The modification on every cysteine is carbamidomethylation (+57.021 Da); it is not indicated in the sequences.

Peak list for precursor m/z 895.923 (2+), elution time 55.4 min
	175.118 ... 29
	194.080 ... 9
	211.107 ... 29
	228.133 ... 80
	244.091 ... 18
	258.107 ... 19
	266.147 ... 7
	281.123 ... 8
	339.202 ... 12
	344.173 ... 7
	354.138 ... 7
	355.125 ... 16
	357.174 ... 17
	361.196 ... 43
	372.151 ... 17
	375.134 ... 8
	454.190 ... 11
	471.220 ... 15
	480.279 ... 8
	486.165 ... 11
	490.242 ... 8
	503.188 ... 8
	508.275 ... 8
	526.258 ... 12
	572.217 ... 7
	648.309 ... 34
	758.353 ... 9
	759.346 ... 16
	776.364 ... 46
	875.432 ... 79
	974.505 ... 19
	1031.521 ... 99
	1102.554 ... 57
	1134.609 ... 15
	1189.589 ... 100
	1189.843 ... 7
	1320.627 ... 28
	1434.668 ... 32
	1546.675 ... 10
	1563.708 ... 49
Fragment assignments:
- 175.12: y1
- 361.20: y2
- 490.24: y3
- 648.31: y5
- 776.36: y6
- 875.43: y7
- 974.51: y8
- 1031.52: y9
- 1102.55: y10
- 1189.59: y11
- 1320.63: y12
- 1434.67: y13
- 1563.71: y14
- 228.13: b2
- 357.17: b3
- 471.22: b4
- 344.17: y2-NH3
- 758.35: y6-H2O
- 759.35: y6-NH3
- 1546.68: y14-NH3
- 211.11: b2-NH3
- 454.19: b4-NH3
- 244.09: int. EN
- 258.11: int. QE
- 354.14: int. QEN-H2O
- 372.15: int. QEN
- 375.13: int. ENM
- 503.19: int. QENM
Assignment: VQENMSAGVVQGTEWR (confidence 99%)
Modifications: none
Explained intensity: 88%
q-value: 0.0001
Species: Nitrospira moscoviensis
Measured neutral mass: 1789.831 Da
Stretches of unproven order: V1-Q2, G12-T13

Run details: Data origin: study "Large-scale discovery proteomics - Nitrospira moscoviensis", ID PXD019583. The sample was taken from Nitrospira moscoviensis. The sample: run type: fraction series; strain: M-1; genome: NZ_CP011801.1; material: cells; medium: NOB mineral salts medium with nitrite; setting: membrane bioreactor, steady state; extract: soluble protein fraction, high pH reversed-phase fractionated; fraction: high pH fraction 4. The digestion used trypsin. What were the spectra measured on? Q Exactive.